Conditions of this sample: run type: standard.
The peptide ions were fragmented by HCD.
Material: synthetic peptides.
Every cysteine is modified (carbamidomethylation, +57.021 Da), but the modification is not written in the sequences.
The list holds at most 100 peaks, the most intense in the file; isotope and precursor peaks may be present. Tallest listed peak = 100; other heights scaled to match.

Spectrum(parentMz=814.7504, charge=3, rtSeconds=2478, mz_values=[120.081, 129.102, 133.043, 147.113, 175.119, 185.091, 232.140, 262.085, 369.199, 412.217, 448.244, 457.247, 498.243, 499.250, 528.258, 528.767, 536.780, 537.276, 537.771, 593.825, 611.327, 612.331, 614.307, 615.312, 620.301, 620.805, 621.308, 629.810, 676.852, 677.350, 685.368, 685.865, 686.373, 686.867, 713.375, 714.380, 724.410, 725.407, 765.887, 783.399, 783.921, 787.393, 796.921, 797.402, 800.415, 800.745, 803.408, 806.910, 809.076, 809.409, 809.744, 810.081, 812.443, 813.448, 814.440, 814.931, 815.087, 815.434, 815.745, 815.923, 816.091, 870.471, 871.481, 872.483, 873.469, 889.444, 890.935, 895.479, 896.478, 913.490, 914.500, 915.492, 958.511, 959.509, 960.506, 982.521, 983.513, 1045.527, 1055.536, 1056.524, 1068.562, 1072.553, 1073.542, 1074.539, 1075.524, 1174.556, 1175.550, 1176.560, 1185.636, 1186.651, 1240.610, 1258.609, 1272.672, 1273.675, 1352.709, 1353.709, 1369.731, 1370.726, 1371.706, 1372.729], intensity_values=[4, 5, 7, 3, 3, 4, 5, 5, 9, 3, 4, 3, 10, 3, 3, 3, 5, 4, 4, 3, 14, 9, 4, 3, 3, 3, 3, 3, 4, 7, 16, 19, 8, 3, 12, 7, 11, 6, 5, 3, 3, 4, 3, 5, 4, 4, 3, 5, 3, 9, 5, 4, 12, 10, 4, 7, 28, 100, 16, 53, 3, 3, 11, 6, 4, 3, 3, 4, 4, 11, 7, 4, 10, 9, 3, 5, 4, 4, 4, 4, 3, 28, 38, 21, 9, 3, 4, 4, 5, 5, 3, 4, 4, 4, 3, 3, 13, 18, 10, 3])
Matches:
1. TPRCVVVTCPSINSFILEHGR (99%)
Modified residues: only the fixed ones; Calculated mass: 2441.2308 Da; Backbone bonds with an ion: 16 of 20; Precursor neutral mass: 2441.229 Da
Fragment matches:
F immonium: 120.081
C(cam) immonium: 133.043
y1: 175.119
internal PS: 185.091
y2: 232.140
internal TC: 262.085
y3: 369.199
internal PSIN: 412.217
b8-H2O++: 448.244
b8++: 457.247
y4: 498.243
internal PSINS: 499.250
b9-H2O++: 528.258
y9++: 536.780
y5: 611.327
internal PRCVV: 612.331
b5: 614.307
b5 iso1: 615.312
b11-H2O++: 620.301
b11-H2O++ iso1: 620.805
b11-H2O++ iso2: 621.308
b12-H2O++: 676.852
y12++: 685.368
y12++ iso1: 685.865
y12++ iso2: 686.373
b6: 713.375
b6 iso1: 714.380
y6: 724.410
y6 iso1: 725.407
p-NH3+++: 809.076
p-NH3+++ iso1: 809.409
p-NH3+++ iso2: 809.744
p-NH3+++ iso3: 810.081
b7: 812.443
b7 iso1: 813.448
y7: 871.481
y7 iso1: 872.483
b8-H2O: 895.479
b8-H2O iso1: 896.478
b8: 913.490
b8 iso1: 914.500
y8: 958.511
y8 iso1: 959.509
y8 iso2: 960.506
y9-NH3: 1055.536
y9: 1072.553
y10: 1185.636
y11: 1272.672
y11 iso1: 1273.675
y12-NH3: 1352.709
y12-NH3 iso1: 1353.709
y12: 1369.731
y12 iso1: 1370.726